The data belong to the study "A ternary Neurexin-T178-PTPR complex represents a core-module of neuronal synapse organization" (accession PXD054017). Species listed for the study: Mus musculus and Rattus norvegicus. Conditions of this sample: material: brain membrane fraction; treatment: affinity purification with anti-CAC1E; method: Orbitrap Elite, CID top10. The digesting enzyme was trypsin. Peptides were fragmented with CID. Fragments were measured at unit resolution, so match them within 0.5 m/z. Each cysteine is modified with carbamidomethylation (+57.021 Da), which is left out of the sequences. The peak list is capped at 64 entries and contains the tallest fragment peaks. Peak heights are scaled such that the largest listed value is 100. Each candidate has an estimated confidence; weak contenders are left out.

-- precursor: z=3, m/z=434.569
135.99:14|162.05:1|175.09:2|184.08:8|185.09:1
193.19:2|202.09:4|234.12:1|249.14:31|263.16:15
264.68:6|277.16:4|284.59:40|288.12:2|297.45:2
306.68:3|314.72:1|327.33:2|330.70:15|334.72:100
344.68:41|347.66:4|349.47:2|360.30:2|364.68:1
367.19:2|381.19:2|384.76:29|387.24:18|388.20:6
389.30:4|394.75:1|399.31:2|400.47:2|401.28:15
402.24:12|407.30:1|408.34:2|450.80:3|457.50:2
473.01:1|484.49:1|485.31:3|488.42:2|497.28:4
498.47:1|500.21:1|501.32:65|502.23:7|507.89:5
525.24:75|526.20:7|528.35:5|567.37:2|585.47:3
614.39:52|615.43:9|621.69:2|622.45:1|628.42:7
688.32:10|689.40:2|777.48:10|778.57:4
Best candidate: RACHYIVNLR (confidence 0.99)
Theoretical neutral mass: 1300.6823 Da
Intensity explained: 51%
Cleavages seen: 5 of 9
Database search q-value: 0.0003
Protein: Voltage-dependent R-type calcium channel subunit alpha-1E (Cacna1e, Q61290)
Location: 1147-1156
Observed mass: 1300.685 Da
Peaks accounted for:
mz,ion
402.24,y3 +NLR
501.32,y4 +V
614.39,y5 +I
777.48,y6 +Y
525.24,b4
263.16,b4++
688.32,b5 +Y
344.68,b5++
401.28,b6++ +I
450.80,b7++ +V
507.89,b8++ +N
497.28,a4
135.99,Y immonium
502.23,y4 M+1
526.20,b4 M+1
615.43,y5 M+1
689.40,b5 M+1
778.57,y6 M+1